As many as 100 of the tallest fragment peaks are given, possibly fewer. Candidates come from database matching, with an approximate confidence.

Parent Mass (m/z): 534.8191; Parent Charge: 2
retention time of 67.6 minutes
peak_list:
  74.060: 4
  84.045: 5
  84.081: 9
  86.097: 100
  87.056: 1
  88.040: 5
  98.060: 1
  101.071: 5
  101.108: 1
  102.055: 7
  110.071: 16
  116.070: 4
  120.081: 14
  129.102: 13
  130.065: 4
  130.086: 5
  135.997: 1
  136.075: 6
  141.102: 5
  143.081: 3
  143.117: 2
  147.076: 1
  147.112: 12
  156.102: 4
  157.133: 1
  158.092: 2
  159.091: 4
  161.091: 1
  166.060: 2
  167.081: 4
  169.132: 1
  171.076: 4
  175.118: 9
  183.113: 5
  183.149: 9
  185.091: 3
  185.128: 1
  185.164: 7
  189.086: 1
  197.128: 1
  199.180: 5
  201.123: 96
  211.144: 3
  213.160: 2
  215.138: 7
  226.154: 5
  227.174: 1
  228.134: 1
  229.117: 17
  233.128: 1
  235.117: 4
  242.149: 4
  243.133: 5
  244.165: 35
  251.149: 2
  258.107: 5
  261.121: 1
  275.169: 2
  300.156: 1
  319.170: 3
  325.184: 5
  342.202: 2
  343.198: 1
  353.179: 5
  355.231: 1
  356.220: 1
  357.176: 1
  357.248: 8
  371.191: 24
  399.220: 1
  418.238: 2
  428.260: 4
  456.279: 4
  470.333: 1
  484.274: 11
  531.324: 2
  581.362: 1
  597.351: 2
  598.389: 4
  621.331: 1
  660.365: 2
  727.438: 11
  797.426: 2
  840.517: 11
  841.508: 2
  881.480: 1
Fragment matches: 147.112: y1 | 244.165: y2 | 357.248: y3 | 470.333: y4 | 598.389: y5 | 727.438: y6 | 840.517: y7 | 229.117: b2 | 342.202: b3 | 129.102: y1-H2O | 130.086: y1-NH3 | 226.154: y2-H2O | 581.362: y5-NH3 | 88.040: a1 | 201.123: a2 | 183.149: int LP-CO | 199.180: int IL-CO | 211.144: int LP | 215.138: int LE-CO | 227.174: int IL | 242.149: int QI | 243.133: int LE | 258.107: int EQ | 353.179: int LEQ-H2O | 355.231: int QIL | 356.220: int ILE | 371.191: int LEQ | 484.274: int ILEQ | 84.045: imm. E-H2O | 84.081: imm. K-NH3 | 86.097: imm. L/I | 101.071: imm. Q | 101.108: imm. K | 102.055: imm. E
Peptide call: DILEQILPK (confident, 99%)
Modified residues: none
Chemical formula: C49H85N11O15

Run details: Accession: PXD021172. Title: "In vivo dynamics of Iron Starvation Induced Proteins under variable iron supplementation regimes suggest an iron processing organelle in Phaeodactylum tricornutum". Species sampled: Phaeodactylum tricornutum. Cells grown in Mf medium, then 3 days iron-deficient ± 1 µM Ga(III)-DFCH; sonication with digitonin, acetone precipitation, trypsin digestion, ZipTip desalting; nanoLC C18 50 cm, 2 h gradient, Q Exactive Plus, HCD Top20 DDA. Experimental condition: material: cells. The digestion used trypsin. Instrument: Q Exactive Plus.